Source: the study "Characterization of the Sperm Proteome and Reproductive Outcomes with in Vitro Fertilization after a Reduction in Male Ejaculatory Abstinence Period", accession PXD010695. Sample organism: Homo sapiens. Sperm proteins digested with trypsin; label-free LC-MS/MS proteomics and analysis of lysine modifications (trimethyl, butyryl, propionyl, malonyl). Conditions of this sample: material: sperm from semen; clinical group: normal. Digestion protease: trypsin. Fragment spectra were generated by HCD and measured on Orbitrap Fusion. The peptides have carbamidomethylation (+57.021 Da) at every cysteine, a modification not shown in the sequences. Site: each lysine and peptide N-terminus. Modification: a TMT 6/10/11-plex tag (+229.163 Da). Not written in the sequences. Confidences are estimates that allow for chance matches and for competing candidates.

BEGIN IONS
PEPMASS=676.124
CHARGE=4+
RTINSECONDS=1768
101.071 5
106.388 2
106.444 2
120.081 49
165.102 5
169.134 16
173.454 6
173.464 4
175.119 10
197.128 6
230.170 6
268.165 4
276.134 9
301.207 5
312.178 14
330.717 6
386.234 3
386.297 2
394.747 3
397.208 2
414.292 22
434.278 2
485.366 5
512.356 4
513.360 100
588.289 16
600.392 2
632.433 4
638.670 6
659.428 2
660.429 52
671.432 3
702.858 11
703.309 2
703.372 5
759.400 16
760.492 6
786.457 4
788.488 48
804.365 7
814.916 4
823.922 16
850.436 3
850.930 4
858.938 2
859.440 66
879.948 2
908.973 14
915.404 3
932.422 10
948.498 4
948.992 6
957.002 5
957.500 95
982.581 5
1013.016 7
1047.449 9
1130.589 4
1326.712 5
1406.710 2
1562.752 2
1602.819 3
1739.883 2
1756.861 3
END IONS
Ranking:
- ALVFQPVAELKDQTDFEHR (prob. 0.99)
Chemical formula: C117[13C]8H195N29[15N]2O35 | Theoretical neutral mass: 2700.4641 Da | Backbone bonds with an ion: 17 of 18 | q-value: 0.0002 | Protein match: ATP-dependent 6-phosphofructokinase, muscle type (PFKM, P08237) | Protein positions: 717-735 | Protein's organism: Homo sapiens | Precursor neutral mass: 2700.467 Da | Residues whose order the peaks leave open: F16-E17
Labelled peaks: 175.12 y1, 312.18 y2, 588.29 y4, 703.31 y5, 804.37 y6, 932.42 y7, 1047.45 y8, 702.86 y9++, 759.40 y10++, 823.92 y11++, 859.44 y12++, 908.97 y13++, 957.50 y14++, 638.67 y14+++, 301.21 b1, 414.29 b2, 513.36 b3, 660.43 b4, 788.49 b5, 915.40 y7-NH3, 814.92 y11-H2O++, 850.44 y12-H2O++, 850.93 y12-NH3++, 948.50 y14-H2O++, 948.99 y14-NH3++, 1013.02 y15-NH3++, 386.30 a2, 485.37 a3, 632.43 a4, 760.49 a5, 169.13 int PV-CO, 197.13 int PV, 268.17 int PVA, 276.13 int FQ, 397.21 int PVAE, 600.39 int ELK, 671.43 int AELK, 101.07 imm Q, 120.08 imm F, 230.17 cleaved tag